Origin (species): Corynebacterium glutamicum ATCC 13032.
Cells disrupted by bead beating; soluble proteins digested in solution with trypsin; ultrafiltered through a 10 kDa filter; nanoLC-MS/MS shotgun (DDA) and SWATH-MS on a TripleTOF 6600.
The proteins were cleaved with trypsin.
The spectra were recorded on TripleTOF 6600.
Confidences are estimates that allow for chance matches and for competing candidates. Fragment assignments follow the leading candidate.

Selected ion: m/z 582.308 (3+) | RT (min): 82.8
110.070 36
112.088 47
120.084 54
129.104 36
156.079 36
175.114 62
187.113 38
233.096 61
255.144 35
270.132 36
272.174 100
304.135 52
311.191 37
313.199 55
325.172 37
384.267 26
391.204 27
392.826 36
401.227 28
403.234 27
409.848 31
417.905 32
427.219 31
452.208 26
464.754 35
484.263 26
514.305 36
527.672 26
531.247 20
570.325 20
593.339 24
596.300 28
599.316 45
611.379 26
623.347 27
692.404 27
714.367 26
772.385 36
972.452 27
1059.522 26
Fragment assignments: 272.17 (y2 +PR); 514.31 (y4 +LE); 772.39 (y6 +EE); 1059.52 (y9 +SSL); 233.10 (b2 +TM); 304.14 (b3 +A); 255.14 (y2-NH3); 599.32 (y11-H2O²⁺); 112.09 (immonium R-NH3)
Sequence: TMALLGVSSLEELEPR (fairly confident)
Modified residues: none
Formula: C75H129N19O26S
Monoisotopic mass: 1743.9077 Da
Protein match: L-lactate dehydrogenase (FMN-dependent) and related alpha-hydroxy acid dehydrogenases (Cgl2918, Q8NLM3)
Protein's organism: Corynebacterium glutamicum
Precursor neutral mass: 1743.902 Da